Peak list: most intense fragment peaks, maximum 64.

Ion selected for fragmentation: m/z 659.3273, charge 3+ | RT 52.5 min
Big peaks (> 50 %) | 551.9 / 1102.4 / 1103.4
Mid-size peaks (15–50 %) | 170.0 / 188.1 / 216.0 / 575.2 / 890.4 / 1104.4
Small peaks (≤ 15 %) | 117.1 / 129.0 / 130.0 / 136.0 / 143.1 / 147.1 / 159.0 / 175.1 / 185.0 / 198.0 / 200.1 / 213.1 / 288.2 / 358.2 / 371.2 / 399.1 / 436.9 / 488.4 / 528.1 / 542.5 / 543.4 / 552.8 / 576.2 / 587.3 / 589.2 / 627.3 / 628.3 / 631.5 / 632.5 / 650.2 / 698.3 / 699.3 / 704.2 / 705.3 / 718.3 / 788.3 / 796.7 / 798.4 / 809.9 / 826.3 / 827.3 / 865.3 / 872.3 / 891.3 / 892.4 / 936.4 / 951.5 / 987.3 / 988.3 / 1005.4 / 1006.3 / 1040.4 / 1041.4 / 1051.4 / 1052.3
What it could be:
* VRELEAQVDAM(+15.99)EAELEK: 0.90
Modified residues: oxidation on M11
Calculated mass: 1974.9568 Da
Mass error: +1.6 ppm
Neutral mass: 1974.960 Da
Order not fixed by the main ion series: V1-E5, A13-E16
Fragment matches: 129.0 y1-H2O or b2++ | 147.1 y1 | 371.2 y3-H2O | 589.2 y5 | 627.3 b5 | 628.3 b5 M+1 | 698.3 b6 | 699.3 b6 M+1 | 718.3 y6 | 826.3 b7 | 827.3 b7 M+1 | 865.3 y7 | 936.4 y8 | 1040.4 b9 | 1051.4 y9 | 1052.3 y9 M+1

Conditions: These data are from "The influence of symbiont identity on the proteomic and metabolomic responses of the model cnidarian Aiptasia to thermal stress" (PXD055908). This sample is of Exaiptasia diaphana origin. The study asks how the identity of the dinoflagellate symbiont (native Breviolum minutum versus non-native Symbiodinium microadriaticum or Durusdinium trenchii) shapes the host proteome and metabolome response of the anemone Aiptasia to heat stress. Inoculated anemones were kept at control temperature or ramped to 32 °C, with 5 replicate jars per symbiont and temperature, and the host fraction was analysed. Recorded for this sample: material: host tissue fraction (symbionts removed). Cleaved with trypsin. Acquisition details: instrument Orbitrap Fusion Lumos, fragmentation HCD. Fragment m/z values are accurate only to about 0.5.